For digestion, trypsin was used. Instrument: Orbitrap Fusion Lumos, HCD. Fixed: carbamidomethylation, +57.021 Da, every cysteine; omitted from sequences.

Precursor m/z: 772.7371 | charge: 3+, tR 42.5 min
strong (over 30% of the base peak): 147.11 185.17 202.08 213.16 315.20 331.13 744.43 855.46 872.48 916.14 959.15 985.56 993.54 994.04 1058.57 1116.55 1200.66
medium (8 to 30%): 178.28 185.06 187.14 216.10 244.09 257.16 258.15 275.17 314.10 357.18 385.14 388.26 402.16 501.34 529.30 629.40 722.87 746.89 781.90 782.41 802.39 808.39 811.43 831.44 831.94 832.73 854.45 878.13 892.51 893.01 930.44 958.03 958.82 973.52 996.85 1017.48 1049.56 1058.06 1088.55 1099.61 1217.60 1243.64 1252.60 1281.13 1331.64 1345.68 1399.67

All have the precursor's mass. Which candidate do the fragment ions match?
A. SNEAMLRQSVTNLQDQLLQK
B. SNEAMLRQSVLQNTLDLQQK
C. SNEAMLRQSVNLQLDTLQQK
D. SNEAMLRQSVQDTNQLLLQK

The answer is A, SNEAMLRQSVTNLQDQLLQK.

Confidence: 99%
Assigned peaks: 147.11: y1+, 275.17: y2+, 388.26: y3+, 501.34: y4+, 629.40: y5+, 315.20: y5++, 744.43: y6+, 872.48: y7+, 985.56: y8+, 1099.61: y9+, 1200.66: y10+, 892.51: y15++, 958.03: y16++, 993.54: y17++, 1058.06: y18++, 202.08: b2+, 331.13: b3+, 402.16: b4+, 802.39: b7+, 930.44: b8+, 1017.48: b9+, 1116.55: b10+, 1217.60: b11+, 1331.64: b12+, 722.87: b13++, 257.16: y2-H2O+, 258.15: y2-NH3+, 855.46: y7-NH3+, 1049.56: y18-NH3++, 185.06: b2-NH3+, 314.10: b3-NH3+, 385.14: b4-NH3+, 1088.55: a10+, 216.10: int(QS), 244.09: int(NE), 357.18: int(LQD), 529.30: int(MLRQ), 893.01: y15++ isotope, 994.04: y17++ isotope, 1058.57: y18++ isotope